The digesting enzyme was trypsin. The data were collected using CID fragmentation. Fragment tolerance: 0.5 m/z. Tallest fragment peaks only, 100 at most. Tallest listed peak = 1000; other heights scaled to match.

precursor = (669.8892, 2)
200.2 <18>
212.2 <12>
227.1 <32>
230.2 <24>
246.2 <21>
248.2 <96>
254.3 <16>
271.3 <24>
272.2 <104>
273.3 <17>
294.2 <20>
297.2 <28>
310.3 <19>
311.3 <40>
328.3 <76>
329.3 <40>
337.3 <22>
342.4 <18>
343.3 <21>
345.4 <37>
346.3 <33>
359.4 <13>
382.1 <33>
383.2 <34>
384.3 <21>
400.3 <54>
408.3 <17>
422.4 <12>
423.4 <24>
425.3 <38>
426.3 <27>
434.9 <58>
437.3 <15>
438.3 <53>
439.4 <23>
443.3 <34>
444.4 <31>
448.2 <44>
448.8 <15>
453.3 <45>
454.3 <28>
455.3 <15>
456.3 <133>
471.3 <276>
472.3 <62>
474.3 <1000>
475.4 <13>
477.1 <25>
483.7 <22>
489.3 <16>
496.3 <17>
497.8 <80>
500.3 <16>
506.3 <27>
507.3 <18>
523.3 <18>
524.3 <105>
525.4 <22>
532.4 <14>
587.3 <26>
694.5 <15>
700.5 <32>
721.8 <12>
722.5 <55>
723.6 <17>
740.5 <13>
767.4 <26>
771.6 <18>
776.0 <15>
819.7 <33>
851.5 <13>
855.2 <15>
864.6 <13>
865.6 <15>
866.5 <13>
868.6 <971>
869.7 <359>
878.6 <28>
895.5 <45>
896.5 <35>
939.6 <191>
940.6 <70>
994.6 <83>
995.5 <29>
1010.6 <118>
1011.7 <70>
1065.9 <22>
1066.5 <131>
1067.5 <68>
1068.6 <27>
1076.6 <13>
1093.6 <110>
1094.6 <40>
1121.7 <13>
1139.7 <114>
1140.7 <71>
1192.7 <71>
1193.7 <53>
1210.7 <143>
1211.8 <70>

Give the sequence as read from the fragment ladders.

Precursor record: m/z 669.8892 | charge 2+ | neutral mass 1337.764 Da.

y series, reading in from the C-terminus, initial value water plus a proton (19.018):
y2 246.2: +227.2 = a mass that would fit A + R, or K/Q + V, or L/I + N
y3 345.4: +99.2 = V
y? 700.5: +355.1 = an unassigned stretch
y? 868.6: +168.1 = a mass that would fit A + P
y? 939.6: +71.0 = A
y? 1010.6: +71.0 = A
y? 1139.7: +129.1 = E
y? 1210.7: +71.0 = A
Last y ion to MH+: 128.1 = K/Q

Series: b; read from: N-terminus; start: a proton (1.007):
b? 400.3: +399.3 = an unassigned stretch
b? 471.3: +71.0 = A
b? 767.4: +296.1 = an unassigned stretch
b? 895.5: +128.1 = K/Q
b? 994.6: +99.1 = V
b? 1093.6: +99.0 = V
Delta (MH+ - H2O - last b): 227.2 = a mass that would fit A + R, or K/Q + V, or L/I + N

Given the precursor mass, the b ion at 767.4 and the y ion at 700.5 break bonds that are 128.1 apart: K/Q

So far the sequence reads (K/Q)AEAA[gap 168.1](K/Q)(K/Q)VV[gap 227.2], with masses in place of the unread parts.

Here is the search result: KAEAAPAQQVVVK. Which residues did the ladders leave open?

PA weighs 168.090, for the gap of 168.1.
VK weighs 227.163, for the gap of 227.2.
Total: 1337.767 Da calculated, 1337.764 Da from the precursor.

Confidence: 0.99
Assignments: 246.2 y2 | 345.4 y3 | 700.5 y6 | 868.6 y8 | 939.6 y9 | 1010.6 y10 | 1139.7 y11 | 1210.7 y12 | 400.3 b4 | 471.3 b5 | 767.4 b8 | 895.5 b9 | 994.6 b10 | 1093.6 b11 | 328.3 y3-NH3 | 311.3 b3-H2O | 383.2 b4-NH3 | 453.3 b5-H2O | 443.3 a5 | 472.3 b5 13C | 869.7 y8 13C | 940.6 y9 13C | 995.5 b10 13C | 1011.7 y10 13C | 1094.6 b11 13C | 1140.7 y11 13C | 1211.8 y12 13C